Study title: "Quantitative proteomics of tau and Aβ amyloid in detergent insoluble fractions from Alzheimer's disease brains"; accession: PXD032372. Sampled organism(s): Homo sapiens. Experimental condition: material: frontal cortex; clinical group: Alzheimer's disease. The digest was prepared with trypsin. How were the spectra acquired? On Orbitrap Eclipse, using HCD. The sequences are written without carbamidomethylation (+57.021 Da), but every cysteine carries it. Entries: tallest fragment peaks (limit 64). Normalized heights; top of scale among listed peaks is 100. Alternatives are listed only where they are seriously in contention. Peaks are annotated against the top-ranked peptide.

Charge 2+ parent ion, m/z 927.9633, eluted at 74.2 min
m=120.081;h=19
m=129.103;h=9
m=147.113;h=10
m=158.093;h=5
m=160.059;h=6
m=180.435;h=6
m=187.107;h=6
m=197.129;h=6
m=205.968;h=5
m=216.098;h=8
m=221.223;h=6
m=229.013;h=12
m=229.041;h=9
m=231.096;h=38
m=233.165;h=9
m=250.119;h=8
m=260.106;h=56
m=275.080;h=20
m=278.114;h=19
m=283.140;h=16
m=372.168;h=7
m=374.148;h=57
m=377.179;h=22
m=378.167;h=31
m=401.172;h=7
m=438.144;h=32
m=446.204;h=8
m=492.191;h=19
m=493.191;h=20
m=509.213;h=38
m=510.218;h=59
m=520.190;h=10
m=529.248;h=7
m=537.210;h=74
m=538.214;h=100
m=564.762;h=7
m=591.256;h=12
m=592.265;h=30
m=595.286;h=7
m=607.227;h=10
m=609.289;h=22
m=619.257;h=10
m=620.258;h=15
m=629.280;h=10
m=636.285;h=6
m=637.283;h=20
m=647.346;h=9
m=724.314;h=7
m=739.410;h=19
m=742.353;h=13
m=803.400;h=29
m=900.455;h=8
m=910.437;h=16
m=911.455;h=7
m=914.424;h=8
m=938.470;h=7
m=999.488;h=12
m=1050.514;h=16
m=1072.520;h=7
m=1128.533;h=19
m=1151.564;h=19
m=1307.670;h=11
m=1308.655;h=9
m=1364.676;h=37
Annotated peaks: 231.10: b2 | 1364.68: y13 | 378.17: b3 | 1151.56: y10 | 120.08: immonium F | 1050.51: y9 | 1307.67: y12 | 147.11: y1 | 647.35: y5 | 129.10: y1-H2O
Sequence: TEFIGGVTSTSQSWVQK
Confidence: high, 99%
Competing matches: none
PTMs: none
Intensity explained: 17%
Source protein: Band 4.1-like protein 3 (EPB41L3, Q9Y2J2)
Precursor neutral mass: 1853.912 Da
Peptide ends: one end was not made by the enzyme
Order taken from the database: T1-E2, G6-V7, S9-Q12, S13-Q16